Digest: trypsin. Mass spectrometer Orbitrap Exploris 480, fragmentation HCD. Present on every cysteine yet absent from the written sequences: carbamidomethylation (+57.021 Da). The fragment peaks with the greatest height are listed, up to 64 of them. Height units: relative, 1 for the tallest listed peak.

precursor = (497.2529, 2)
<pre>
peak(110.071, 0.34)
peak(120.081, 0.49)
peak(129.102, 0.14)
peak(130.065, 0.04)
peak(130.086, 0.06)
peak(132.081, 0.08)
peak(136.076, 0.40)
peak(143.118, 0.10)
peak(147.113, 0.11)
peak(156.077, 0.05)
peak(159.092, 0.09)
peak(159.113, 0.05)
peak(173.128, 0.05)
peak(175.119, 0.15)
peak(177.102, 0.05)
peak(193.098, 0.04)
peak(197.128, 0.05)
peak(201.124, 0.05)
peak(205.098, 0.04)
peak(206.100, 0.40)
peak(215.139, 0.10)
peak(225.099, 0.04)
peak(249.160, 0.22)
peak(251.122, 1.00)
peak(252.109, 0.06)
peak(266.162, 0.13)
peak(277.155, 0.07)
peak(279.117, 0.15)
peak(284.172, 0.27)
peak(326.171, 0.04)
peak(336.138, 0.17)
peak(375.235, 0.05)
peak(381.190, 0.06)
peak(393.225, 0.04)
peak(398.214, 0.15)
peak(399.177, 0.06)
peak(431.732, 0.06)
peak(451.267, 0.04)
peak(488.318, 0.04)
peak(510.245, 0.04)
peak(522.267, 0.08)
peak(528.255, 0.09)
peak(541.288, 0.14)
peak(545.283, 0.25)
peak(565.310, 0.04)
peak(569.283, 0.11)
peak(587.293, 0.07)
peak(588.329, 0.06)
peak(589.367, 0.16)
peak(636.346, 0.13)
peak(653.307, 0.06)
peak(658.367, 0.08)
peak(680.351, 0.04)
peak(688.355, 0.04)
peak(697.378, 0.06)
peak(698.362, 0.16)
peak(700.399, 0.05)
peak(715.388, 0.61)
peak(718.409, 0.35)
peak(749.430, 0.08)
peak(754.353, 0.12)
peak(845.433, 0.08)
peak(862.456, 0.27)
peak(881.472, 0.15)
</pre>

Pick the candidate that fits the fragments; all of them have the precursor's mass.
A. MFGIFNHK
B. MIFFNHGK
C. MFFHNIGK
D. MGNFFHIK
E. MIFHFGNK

Option A, MFGIFNHK. Matched b and y ion counts: 10 for A, 4 for B, 5 for C, 3 for D and 3 for E.

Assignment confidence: very high
Fragment assignments:
147.113 y1+
284.172 y2+
398.214 y3+
545.283 y4+
658.367 y5+
715.388 y6+
862.456 y7+
431.732 y7++
279.117 b2+
336.138 b3+
129.102 y1-H2O+
130.086 y1-NH3+
266.162 y2-H2O+
381.190 y3-NH3+
528.255 y4-NH3+
698.362 y6-NH3+
845.433 y7-NH3+
251.122 a2+
177.102 int FG-CO
205.098 int FG
252.109 int NH
399.177 int FNH
110.071 imm(H)
120.081 imm(F)